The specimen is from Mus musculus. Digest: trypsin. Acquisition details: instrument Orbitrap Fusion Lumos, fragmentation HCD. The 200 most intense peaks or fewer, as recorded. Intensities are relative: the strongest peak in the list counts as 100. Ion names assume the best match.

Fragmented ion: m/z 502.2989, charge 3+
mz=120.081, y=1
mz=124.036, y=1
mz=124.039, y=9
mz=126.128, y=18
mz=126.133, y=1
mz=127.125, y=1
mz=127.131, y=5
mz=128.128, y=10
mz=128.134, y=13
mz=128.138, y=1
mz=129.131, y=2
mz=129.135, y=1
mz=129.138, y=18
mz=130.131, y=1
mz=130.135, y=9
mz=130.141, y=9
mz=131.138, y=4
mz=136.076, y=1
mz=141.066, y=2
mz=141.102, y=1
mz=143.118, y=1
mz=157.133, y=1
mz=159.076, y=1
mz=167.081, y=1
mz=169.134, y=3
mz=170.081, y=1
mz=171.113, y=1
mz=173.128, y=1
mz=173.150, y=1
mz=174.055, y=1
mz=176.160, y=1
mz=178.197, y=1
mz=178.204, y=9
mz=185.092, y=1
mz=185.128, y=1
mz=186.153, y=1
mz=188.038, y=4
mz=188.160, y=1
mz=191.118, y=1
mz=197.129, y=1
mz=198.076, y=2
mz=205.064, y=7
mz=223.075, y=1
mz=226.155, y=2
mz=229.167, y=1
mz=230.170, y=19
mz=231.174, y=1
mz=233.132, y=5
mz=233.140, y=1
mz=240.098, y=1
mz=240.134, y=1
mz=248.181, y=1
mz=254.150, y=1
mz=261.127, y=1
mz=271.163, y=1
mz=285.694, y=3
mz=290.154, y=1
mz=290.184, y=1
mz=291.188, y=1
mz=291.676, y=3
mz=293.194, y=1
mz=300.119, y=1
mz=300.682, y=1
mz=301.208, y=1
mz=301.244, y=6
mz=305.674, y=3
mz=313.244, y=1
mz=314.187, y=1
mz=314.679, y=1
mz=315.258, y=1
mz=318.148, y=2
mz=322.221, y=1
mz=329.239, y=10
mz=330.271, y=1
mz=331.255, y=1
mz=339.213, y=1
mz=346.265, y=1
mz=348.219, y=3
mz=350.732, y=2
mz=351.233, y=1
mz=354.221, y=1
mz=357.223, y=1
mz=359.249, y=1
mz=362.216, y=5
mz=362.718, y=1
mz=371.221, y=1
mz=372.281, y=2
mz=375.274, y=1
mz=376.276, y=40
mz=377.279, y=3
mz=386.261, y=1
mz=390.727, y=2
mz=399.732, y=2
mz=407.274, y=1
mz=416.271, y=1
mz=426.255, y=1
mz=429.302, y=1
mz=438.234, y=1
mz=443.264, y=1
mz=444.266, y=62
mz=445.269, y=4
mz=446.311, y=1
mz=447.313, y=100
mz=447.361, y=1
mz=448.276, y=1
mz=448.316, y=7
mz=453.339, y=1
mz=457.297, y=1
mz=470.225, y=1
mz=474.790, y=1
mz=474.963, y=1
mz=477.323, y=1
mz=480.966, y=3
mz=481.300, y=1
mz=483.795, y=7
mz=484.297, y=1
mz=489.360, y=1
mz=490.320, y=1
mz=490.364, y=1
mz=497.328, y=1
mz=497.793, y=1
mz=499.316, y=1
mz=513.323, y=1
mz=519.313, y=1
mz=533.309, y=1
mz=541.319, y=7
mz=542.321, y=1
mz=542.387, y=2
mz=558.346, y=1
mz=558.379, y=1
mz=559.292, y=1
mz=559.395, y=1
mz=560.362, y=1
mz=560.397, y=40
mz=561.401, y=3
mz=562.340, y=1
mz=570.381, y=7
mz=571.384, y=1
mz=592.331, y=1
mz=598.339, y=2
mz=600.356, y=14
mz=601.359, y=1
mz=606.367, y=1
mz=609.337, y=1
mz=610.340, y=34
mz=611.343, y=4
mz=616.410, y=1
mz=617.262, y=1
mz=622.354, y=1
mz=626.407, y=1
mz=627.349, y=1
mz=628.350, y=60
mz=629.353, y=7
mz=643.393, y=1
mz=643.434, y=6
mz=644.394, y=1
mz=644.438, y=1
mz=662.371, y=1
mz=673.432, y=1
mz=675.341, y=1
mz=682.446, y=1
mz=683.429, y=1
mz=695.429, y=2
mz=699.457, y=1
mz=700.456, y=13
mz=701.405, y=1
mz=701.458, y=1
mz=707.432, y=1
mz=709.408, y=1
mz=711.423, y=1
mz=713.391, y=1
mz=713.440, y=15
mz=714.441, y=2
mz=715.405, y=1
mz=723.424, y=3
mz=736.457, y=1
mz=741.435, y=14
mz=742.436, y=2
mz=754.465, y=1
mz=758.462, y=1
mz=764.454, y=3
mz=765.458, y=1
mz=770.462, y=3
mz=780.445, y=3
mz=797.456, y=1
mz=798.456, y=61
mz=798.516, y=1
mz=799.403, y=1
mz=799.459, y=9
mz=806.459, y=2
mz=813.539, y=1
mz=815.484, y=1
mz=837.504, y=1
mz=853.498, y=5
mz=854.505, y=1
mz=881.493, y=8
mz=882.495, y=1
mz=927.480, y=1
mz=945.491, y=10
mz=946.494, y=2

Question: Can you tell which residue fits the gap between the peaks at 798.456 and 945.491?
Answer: With a residue mass of 147.035, methionine (M) with oxidation matches the gap of 147.035.

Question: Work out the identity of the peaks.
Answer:
mz,ion
126.128,tag reporter
126.133,tag reporter
127.125,tag reporter
127.131,tag reporter
128.128,tag reporter
128.134,tag reporter
128.138,tag reporter
129.131,tag reporter
129.135,tag reporter
129.138,tag reporter
130.131,tag reporter
130.135,tag reporter
130.141,tag reporter
131.138,tag reporter
143.118,int LG-CO
157.133,int IA-CO
167.081,int PS-H2O
171.113,int LG
185.092,int PS
185.128,int IA
205.064,int GM[Oxidation]
230.170,cleaved tag
231.174,cleaved tag iso1
233.132,int M[Oxidation]I-CO
261.127,int M[Oxidation]I
300.119,int DPS
301.244,a1
318.148,int LGM[Oxidation]
322.221,y4-CH4SO++
329.239,b1
354.221,y4++
359.249,y1-NH3
376.276,y1
377.279,y1 iso1
416.271,a2
426.255,b2-H2O
429.302,y2-H2O
444.266,b2
445.269,b2 iso1
447.313,y2
448.316,y2 iso1
480.966,precursor-CH4SO+++
481.300,precursor-CH4SO+++ iso1
513.323,a3
541.319,b3
542.321,b3 iso1
542.387,y3-H2O
560.397,y3
561.401,y3 iso1
600.356,a4
601.359,a4 iso1
610.340,b4-H2O
611.343,b4-H2O iso1
628.350,b4
629.353,b4 iso1
643.434,y4-CH4SO
644.438,y4-CH4SO iso1
700.456,y5-CH4SO
701.458,y5-CH4SO iso1
707.432,y4
713.440,a5
714.441,a5 iso1
723.424,b5-H2O
741.435,b5
742.436,b5 iso1
764.454,y5
765.458,y5 iso1
770.462,a6
780.445,b6-H2O
798.456,b6
799.459,b6 iso1
813.539,y6-CH4SO
881.493,b7-CH4SO
882.495,b7-CH4SO iso1
927.480,b7-H2O
945.491,b7
946.494,b7 iso1

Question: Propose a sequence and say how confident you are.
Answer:
1. [TMT6plex]-VDPSLGM[Oxidation]IAK[TMT6plex] (prob. 99%)

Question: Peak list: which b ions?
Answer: b1, b2, b3, b4, b5, b6 and b7.

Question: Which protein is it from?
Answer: Carnitine O-palmitoyltransferase 1, liver isoform (Cpt1a, P97742), residues 77 to 86.